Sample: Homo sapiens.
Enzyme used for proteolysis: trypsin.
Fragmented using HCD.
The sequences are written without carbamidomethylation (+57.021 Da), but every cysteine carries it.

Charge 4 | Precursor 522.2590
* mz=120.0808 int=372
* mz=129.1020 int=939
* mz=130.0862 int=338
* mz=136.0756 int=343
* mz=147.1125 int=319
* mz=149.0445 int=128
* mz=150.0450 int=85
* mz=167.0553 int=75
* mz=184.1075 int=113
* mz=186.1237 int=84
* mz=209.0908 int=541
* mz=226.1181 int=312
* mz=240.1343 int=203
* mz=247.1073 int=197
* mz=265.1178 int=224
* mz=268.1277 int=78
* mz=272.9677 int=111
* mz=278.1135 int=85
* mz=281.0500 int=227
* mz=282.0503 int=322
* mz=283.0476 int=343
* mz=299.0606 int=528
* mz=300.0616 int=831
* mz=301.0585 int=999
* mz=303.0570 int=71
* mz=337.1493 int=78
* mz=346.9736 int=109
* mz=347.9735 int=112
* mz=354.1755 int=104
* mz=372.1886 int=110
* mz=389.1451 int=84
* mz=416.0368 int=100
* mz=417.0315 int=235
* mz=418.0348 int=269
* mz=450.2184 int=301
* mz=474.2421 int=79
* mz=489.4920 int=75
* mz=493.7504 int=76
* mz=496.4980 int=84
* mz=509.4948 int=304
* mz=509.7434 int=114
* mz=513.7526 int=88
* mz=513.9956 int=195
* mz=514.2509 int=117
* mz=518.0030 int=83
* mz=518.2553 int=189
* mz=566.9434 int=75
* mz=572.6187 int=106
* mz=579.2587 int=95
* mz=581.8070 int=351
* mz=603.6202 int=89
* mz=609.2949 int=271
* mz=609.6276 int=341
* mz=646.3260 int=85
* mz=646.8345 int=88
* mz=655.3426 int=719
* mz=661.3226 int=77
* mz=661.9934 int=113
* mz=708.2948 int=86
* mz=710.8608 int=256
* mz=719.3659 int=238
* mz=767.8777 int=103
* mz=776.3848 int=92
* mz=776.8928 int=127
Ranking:
* NKEYNQFLRGKEESSEK (99%)
Mods: none | Bonds covered: 10 of 16 | Taxon: Homo sapiens | Order not shown by the fragments: K2-E3, L8-K11, S14-E16
Assignments:
F immonium: 120.0808
y1-H2O: 129.1020
y1-NH3: 130.0862
Y immonium: 136.0756
y1: 147.1125
b2-NH3: 226.1181
b4²⁺: 268.1277
b3-H2O: 354.1755
b3: 372.1886
y4: 450.2184
y16⁴⁺: 493.7504
precursor-NH3⁴⁺: 518.0030
precursor-NH3⁴⁺+i: 518.2553
y5: 579.2587
y10²⁺: 581.8070
y11-H2O²⁺: 646.3260
y11-NH3²⁺: 646.8345
y11²⁺: 655.3426
y6: 708.2948
y12-NH3²⁺: 710.8608
y12²⁺: 719.3659
y13-NH3²⁺: 767.8777
y13²⁺: 776.3848
y13²⁺+i: 776.8928